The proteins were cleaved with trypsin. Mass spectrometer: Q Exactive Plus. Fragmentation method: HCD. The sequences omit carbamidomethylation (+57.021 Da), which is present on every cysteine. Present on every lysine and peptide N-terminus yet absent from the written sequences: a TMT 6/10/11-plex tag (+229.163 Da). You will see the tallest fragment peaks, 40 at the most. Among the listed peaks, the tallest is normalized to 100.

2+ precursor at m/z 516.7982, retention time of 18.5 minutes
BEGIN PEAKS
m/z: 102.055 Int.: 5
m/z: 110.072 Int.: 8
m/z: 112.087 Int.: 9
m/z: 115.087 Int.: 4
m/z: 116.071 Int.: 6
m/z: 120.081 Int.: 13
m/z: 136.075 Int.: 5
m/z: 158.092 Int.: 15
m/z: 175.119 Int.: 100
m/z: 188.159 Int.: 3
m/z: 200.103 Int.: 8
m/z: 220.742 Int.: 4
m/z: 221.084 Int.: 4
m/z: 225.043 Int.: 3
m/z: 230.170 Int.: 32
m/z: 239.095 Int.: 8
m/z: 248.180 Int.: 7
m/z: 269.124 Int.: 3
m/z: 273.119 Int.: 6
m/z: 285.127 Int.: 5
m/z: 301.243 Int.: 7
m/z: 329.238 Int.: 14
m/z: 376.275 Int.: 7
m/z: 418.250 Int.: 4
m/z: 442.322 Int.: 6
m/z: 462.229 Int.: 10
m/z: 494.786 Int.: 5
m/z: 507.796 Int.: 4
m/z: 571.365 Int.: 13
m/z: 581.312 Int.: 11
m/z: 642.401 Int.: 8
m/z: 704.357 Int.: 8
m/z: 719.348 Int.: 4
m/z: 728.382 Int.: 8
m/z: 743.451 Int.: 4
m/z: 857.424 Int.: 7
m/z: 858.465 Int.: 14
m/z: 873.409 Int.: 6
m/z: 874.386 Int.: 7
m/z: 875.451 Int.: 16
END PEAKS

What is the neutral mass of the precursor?
It comes to 1031.582 Da, via (m/z − 1.00728) × 2.

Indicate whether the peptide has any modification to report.
No modifications to list.

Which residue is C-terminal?
R (arginine).

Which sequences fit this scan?
VLEATDR, probability 0.99

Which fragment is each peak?
imm(E) 102.06, imm(R-NH3) 112.09, y1-NH3 158.09, y1 175.12, whole tag 230.17, y2-NH3 273.12, a1 301.24, b1 329.24, b2 442.32, y4 462.23, precursor-H2O++ 507.80, b3 571.37, b4 642.40, y6 704.36, b5 743.45

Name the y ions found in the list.
y1, y4 and y6.

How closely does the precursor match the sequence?
m/z calculated: 516.7980. Resulting error: +0.4 ppm.

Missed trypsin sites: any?
The peptide contains none.

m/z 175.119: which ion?
The identity of the m/z 175.119 peak is y1: the last residue (R), charge 1+.